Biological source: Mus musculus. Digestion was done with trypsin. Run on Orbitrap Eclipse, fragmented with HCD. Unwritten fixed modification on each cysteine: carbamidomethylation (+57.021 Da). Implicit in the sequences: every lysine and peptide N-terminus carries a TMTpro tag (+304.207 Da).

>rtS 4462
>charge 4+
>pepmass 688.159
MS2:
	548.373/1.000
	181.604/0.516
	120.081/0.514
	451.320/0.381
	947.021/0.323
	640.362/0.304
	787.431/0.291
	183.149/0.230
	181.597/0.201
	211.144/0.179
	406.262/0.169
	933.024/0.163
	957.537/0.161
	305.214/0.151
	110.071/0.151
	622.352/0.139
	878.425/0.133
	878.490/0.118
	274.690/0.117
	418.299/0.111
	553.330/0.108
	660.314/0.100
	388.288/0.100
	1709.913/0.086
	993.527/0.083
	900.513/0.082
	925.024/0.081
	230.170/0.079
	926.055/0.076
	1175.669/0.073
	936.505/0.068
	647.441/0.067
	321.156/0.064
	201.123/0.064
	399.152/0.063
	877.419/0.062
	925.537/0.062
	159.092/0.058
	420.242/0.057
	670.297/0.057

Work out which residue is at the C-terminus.
The residue is lysine (K).

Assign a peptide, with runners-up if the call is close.
TFSFLGFEIVRPGHPLVPK
Probability correct: 99%

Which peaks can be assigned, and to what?
y2	548.373
imm(F)	120.081
y1	451.320
b14²⁺	947.021
b3	640.362
b4	787.431
internal-PL-CO	183.149
internal-PL	211.144
b1	406.262
b6	957.537
whole tag	305.214
imm(H)	110.071
b3-H2O	622.352
b13²⁺	878.490
y2²⁺	274.690
b2	553.330
b5	900.513
y3	647.441